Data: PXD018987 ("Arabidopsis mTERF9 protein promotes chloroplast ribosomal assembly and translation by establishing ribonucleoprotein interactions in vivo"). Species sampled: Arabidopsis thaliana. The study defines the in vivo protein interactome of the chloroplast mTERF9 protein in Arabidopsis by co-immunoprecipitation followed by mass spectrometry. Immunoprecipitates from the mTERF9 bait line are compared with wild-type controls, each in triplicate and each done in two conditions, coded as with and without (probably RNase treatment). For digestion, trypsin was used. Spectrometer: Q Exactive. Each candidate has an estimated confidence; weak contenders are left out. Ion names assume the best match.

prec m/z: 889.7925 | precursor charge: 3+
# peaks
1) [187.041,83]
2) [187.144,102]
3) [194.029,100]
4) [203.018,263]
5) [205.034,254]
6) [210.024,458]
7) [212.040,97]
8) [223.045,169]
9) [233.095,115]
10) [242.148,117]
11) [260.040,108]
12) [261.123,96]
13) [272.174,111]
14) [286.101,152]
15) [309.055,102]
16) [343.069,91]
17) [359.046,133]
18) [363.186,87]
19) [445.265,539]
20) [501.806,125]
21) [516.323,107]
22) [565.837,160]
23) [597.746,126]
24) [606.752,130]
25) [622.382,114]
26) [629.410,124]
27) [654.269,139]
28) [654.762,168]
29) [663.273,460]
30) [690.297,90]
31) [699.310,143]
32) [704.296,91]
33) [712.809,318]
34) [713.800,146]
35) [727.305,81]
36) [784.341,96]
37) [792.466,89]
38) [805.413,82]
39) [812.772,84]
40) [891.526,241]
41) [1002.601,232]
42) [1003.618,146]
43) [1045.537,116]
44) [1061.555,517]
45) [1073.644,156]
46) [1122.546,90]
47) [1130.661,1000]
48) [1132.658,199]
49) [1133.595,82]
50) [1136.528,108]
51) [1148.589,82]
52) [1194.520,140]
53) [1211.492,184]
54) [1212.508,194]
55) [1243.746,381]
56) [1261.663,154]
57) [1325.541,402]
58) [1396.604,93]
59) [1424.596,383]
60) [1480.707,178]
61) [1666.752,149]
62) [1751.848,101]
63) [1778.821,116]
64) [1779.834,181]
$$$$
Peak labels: 516.323 is y4, 629.410 is y5, 792.466 is y6, 445.265 is y7^2, 1002.601 is y8, 501.806 is y8^2, 1073.644 is y9, 1130.661 is y10, 565.837 is y10^2, 1243.746 is y11, 622.382 is y11^2, 233.095 is b2, 1211.492 is b10, 1325.541 is b11, 663.273 is b11^2, 1424.596 is b12, 712.809 is b12^2, 1778.821 is b16, 597.746 is b10-NH3^2, 654.269 is b11-H2O^2, 654.762 is b11-NH3^2, 704.296 is b12-NH3^2, 1396.604 is a12, 242.148 is internal IGA, 261.123 is internal PY, 1779.834 is b16 M+1
Candidates, best first: {"MTEVNRSDYDNVIGALPYLKVNR": "very strong, 99%"}
Modified residues: none; Formula: C116H187N33O37S; Calculated monoisotopic mass: 2666.3486 Da; Precursor mass error: +2.6 ppm; Organism: Arabidopsis thaliana